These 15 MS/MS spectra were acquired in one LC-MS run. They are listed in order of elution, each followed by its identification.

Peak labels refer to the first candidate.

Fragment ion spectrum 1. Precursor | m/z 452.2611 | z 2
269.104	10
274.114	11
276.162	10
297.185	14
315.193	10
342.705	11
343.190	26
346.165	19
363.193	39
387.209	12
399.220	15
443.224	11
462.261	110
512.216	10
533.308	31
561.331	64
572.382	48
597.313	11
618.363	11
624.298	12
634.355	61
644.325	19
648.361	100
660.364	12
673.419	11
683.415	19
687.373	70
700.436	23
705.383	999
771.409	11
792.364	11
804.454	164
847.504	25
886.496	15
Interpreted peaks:
- y2, 276.162
- y3, 363.193
- y4, 462.261
- y5, 561.331
- y6, 648.361
- y7, 705.383
- y8, 804.454
- b4, 343.190
- y3-NH3, 346.165
- y7-H2O, 687.373
Assignment: VVGSVVSTR
Match confidence: 0.99
Could also be: none found
Formula: C38H70N12O13 | Precursor error: -12.0 ppm

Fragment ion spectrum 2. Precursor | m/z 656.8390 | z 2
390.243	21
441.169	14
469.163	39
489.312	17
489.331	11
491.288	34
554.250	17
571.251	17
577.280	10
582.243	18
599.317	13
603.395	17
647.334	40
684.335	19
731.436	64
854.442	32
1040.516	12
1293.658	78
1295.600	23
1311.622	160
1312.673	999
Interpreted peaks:
- y3, 390.243
- y4, 489.312
- y6, 731.436
- y8++, 491.288
- b4, 469.163
- b5, 582.243
- a4, 441.169
- a5, 554.250
- parent, 1312.673
Assignment: DSEHIELVSKR
Match confidence: 0.90
Could also be: none found
Formula: C55H93N17O20 | Precursor error: -11.3 ppm

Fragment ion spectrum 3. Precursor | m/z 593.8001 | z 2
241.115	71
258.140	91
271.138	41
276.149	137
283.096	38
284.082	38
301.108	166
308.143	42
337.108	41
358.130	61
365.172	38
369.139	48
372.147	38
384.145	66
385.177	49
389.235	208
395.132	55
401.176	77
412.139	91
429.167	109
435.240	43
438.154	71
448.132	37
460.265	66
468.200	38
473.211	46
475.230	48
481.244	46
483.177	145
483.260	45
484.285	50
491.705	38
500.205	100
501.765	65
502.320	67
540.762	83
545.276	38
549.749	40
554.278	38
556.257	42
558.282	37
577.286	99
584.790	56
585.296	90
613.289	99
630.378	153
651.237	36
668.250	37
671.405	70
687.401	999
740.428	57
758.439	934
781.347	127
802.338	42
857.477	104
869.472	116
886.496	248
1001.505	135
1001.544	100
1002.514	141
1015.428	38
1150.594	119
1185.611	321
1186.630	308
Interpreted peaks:
- y2, 276.149
- y3, 389.235
- y4, 502.320
- y5, 630.378
- y6, 687.401
- y7, 758.439
- y8, 886.496
- y9, 1001.544
- y10++, 558.282
- b3, 301.108
- b4, 429.167
- b5, 500.205
- y2-H2O, 258.140
- y7-H2O, 740.428
- y8-NH3, 869.472
- y8-NH3++, 435.240
- b3-NH3, 284.082
- b4-NH3, 412.139
- b5-NH3, 483.177
- b7-NH3, 668.250
- b8-NH3, 781.347
- a4, 401.176
- parent-H2O++, 584.790
- parent-NH3++, 585.296
- internal DQAG, 372.147
Assignment: ANDQAGQILEK
Match confidence: 0.99
Could also be: none found
Formula: C49H83N15O19 | Precursor error: -11.2 ppm

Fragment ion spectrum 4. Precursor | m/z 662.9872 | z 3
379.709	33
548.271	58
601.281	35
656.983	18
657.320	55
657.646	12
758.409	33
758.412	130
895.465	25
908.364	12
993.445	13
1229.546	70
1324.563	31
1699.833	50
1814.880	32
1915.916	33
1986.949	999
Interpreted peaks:
- y5, 548.271
- y7, 758.412
- y7++, 379.709
- y8, 895.465
- y15, 1699.833
- y16, 1814.880
- y17, 1915.916
- b8, 908.364
- b11, 1229.546
- parent-H2O+++, 656.983
- parent-NH3+++, 657.320
- parent, 1986.949
Assignment: ATDGEYRDIAHPINSATR
Match confidence: 0.90
Could also be: none found
Formula: C83H131N27O30 | Precursor error: -7.9 ppm

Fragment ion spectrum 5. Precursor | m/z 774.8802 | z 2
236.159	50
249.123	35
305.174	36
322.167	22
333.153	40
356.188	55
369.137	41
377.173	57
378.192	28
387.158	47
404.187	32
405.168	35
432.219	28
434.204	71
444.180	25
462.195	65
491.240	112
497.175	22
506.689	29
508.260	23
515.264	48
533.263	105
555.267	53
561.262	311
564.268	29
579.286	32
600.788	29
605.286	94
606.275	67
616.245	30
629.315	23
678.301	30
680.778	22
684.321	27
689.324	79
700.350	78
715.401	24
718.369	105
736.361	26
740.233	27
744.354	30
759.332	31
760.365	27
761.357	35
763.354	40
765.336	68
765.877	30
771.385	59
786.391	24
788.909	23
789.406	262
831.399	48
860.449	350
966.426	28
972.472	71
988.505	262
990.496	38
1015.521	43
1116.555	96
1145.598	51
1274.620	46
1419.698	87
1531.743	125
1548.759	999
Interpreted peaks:
- y5, 491.240
- y6, 605.286
- y7, 718.369
- y8, 789.406
- y9, 860.449
- y10, 988.505
- b4, 405.168
- b5, 462.195
- b6, 561.262
- b7, 689.324
- b8, 760.365
- b9, 831.399
- y7-H2O, 700.350
- y8-H2O, 771.385
- y13-NH3, 1274.620
- b4-H2O, 387.158
- b5-H2O, 444.180
- a5, 434.204
- parent-H2O++, 765.877
- parent, 1548.759
- internal FGVQ, 432.219
Assignment: AGEFGVQAALNGETGK
Match confidence: 0.90
Could also be: none found
Formula: C66H105N19O24 | Precursor error: -7.8 ppm

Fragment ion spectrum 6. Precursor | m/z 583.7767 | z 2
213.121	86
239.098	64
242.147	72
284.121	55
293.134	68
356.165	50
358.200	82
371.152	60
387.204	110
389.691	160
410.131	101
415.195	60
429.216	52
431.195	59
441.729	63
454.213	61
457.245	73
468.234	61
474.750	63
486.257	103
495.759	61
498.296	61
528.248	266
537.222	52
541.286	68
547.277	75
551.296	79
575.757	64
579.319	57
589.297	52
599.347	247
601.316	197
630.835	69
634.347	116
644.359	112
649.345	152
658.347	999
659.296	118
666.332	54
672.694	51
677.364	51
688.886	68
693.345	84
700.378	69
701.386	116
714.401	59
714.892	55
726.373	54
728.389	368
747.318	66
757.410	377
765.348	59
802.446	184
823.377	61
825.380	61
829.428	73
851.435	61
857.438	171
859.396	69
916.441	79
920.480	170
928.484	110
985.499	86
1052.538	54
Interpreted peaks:
- y3, 387.204
- y5, 601.316
- y6, 658.347
- y7, 757.410
- y8, 920.480
- b3, 410.131
- b8-H2O, 859.396
Assignment: DMYVGLTPRD
Match confidence: 0.90
Could also be: none found
Formula: C50H79N13O17S | Precursor error: -4.2 ppm

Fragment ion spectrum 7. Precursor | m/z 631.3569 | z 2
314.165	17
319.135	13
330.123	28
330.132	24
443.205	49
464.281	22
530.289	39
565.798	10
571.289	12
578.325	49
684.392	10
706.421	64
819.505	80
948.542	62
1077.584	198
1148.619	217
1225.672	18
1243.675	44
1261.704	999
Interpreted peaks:
- y4, 464.281
- y5, 578.325
- y6, 706.421
- y7, 819.505
- y8, 948.542
- y9, 1077.584
- y10, 1148.619
- b3, 314.165
- b4, 443.205
- b6, 684.392
- y9-H2O++, 530.289
- y10-H2O++, 565.798
- parent, 1261.704
- internal NFG, 319.135
Assignment: LAEELKNFGIK
Match confidence: 0.99
Could also be: none found
Formula: C58H96N14O17 | Precursor error: -6.8 ppm

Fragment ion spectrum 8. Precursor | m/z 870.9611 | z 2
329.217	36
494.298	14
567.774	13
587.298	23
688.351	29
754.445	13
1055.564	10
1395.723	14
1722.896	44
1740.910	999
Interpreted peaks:
- y4, 494.298
- y6, 754.445
- b3, 329.217
- b5, 587.298
- b6, 688.351
- b11++, 567.774
- parent, 1740.910
Assignment: TKVEETGGANFIFVTK
Match confidence: 0.90
Could also be: none found
Formula: C79H125N19O25 | Precursor error: -1.0 ppm

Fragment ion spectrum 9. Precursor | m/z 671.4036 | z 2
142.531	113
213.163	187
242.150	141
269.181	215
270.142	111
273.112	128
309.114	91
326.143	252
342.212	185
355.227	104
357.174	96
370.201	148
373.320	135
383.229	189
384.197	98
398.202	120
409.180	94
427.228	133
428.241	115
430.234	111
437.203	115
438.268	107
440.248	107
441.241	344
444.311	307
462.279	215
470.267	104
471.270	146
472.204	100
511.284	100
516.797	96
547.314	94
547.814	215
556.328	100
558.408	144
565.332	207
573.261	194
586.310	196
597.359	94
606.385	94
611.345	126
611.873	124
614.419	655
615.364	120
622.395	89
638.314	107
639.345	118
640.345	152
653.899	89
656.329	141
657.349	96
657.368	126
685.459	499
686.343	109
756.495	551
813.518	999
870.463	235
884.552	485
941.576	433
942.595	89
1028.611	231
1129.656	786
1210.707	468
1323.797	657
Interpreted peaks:
- y4, 444.311
- y6, 614.419
- y7, 685.459
- y8, 756.495
- y9, 813.518
- y10, 884.552
- y11, 941.576
- y12, 1028.611
- y13, 1129.656
- y13++, 565.332
- b2, 213.163
- b7, 586.310
- b8, 657.349
- y13-H2O++, 556.328
- y14-H2O, 1210.707
- b4-H2O, 383.229
- b5-H2O, 440.248
- b6-H2O, 511.284
- b8-H2O, 639.345
- internal AGI, 242.150
Assignment: IVTSGAGAAGIAIIK
Match confidence: 0.99
Could also be: none found
Formula: C60H108N16O18 | Precursor error: -7.5 ppm

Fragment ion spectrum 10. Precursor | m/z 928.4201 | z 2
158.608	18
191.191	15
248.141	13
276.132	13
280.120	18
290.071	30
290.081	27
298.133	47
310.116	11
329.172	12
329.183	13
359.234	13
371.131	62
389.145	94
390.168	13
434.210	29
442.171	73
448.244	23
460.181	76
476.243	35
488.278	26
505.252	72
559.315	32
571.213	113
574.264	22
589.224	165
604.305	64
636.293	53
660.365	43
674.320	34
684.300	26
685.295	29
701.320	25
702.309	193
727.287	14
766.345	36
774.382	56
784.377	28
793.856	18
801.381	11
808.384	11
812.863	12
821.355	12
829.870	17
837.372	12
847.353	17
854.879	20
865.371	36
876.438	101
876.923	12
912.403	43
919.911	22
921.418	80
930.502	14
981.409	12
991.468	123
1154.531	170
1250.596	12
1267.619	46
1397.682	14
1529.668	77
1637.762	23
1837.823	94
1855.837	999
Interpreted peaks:
- y3, 359.234
- y4, 488.278
- y5, 559.315
- y6, 660.365
- y8, 876.438
- y9, 991.468
- y10, 1154.531
- y11, 1267.619
- b2, 290.081
- b3, 389.145
- b4, 460.181
- b5, 589.224
- b6, 702.309
- b7, 865.371
- y11-NH3, 1250.596
- y15-H2O++, 854.879
- b3-H2O, 371.131
- b4-H2O, 442.171
- b5-H2O, 571.213
- b6-H2O, 684.300
- b7-H2O, 847.353
- a7, 837.372
- parent-NH3++, 919.911
- parent, 1855.837
Assignment: EC[+57.0215]VAEIYDTDTAEAIR
Match confidence: 0.99
Could also be: none found
Formula: C77H122N20O31S | Precursor error: -2.6 ppm

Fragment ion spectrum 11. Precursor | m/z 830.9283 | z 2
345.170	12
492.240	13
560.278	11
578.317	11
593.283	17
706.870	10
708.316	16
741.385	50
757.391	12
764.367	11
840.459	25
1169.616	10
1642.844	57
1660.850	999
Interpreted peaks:
- y5, 578.317
- y6, 741.385
- y7, 840.459
- y10, 1169.616
- y12++, 706.870
- y13++, 757.391
- b4, 492.240
- b5, 593.283
- b6, 708.316
- parent, 1660.850
Assignment: FTDKTDLVYFGNLK
Match confidence: 0.90
Could also be: none found
Formula: C78H117N17O23 | Precursor error: -5.3 ppm

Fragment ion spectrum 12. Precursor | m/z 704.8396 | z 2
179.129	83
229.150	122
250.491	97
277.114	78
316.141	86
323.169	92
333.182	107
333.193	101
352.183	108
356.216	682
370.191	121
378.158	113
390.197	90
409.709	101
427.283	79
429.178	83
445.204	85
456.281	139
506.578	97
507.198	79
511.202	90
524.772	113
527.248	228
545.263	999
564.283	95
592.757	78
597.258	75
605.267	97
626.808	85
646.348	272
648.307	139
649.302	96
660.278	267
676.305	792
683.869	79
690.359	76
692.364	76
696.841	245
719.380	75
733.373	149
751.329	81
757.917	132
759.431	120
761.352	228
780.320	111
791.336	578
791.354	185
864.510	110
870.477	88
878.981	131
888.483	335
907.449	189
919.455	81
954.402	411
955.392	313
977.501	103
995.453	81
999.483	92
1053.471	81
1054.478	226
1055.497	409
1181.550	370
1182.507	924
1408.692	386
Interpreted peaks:
- y2, 333.193
- y4, 545.263
- y5, 676.305
- y6, 791.336
- y7, 954.402
- y8, 1053.471
- y8++, 527.248
- y9, 1182.507
- y10++, 648.307
- b3, 356.216
- b6, 733.373
Assignment: IIEVYDMPDWK
Match confidence: 0.99
Could also be: none found
Formula: C66H97N13O19S | Precursor error: -6.9 ppm

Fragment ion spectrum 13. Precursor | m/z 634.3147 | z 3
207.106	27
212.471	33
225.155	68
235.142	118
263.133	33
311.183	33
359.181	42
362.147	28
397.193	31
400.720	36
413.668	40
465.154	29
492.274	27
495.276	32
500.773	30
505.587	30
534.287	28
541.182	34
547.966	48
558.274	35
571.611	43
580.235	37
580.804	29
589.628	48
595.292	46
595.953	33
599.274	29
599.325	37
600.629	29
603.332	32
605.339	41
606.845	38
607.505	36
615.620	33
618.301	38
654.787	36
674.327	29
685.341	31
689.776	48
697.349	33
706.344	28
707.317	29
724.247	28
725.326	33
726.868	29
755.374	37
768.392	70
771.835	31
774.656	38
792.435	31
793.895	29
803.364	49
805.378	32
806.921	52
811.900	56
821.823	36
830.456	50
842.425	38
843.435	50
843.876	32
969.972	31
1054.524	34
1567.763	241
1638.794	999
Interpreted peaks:
- y6, 768.392
- y12++, 726.868
- y13, 1567.763
- y14, 1638.794
- b7-H2O, 803.364
- b10-H2O++, 558.274
- a2, 235.142
Assignment: VYADDEKALQEFMTIK
Match confidence: 0.85
Could also be: none found
Formula: C85H133N19O28S | Precursor error: -3.4 ppm

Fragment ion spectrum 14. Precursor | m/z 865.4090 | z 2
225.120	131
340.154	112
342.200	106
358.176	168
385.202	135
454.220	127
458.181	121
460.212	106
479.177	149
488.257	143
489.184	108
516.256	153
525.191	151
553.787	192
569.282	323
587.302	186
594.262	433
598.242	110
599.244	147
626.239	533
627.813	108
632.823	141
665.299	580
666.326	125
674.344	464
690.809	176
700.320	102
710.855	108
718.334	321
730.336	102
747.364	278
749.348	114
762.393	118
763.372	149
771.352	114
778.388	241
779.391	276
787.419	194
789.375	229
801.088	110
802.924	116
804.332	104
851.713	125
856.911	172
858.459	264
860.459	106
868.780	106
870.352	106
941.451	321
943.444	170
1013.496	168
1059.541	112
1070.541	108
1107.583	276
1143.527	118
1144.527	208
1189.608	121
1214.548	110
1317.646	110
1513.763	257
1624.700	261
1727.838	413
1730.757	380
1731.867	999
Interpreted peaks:
- y5, 594.262
- y6, 665.299
- y7, 778.388
- y8, 941.451
- y10, 1143.527
- y11, 1214.548
- b5, 516.256
- b6, 587.302
- b7, 718.334
- b8, 789.375
- b6-H2O, 569.282
- b7-H2O, 700.320
- b8-H2O, 771.352
- parent-NH3++, 856.911
Assignment: TTLAEAMAYLAGM[+15.9949]TNR
Match confidence: 0.90
Could also be: none found
Formula: C72H120N20O25S2 | Precursor error: -8.1 ppm

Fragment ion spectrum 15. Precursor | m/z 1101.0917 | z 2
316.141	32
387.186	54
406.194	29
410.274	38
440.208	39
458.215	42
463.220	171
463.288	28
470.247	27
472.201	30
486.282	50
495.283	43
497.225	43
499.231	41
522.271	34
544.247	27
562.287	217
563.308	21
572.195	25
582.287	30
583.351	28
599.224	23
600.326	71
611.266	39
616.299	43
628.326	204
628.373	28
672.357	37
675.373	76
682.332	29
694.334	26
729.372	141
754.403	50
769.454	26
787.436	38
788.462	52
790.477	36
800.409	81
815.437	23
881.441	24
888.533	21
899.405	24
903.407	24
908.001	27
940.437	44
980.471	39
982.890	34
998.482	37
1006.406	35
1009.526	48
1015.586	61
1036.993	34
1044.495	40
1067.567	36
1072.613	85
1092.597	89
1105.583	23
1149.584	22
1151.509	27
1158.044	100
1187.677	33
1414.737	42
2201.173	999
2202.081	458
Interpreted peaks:
- y5, 463.220
- y6, 562.287
- y7, 675.373
- y8, 788.462
- y10, 1015.586
- y11, 1072.613
- y16++, 787.436
- y19++, 908.001
- b4, 387.186
- b5, 458.215
- b7, 628.326
- b8, 729.372
- b9, 800.409
- b5-H2O, 440.208
- b6-H2O, 497.225
- b11-H2O, 998.482
- parent-NH3++, 1092.597
- parent, 2201.173
Assignment: ALSDAGITASELGQVLLVGGSSR
Match confidence: 0.90
Could also be: none found
Formula: C93H161N27O34 | Precursor error: -0.5 ppm

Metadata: Protease: trypsin.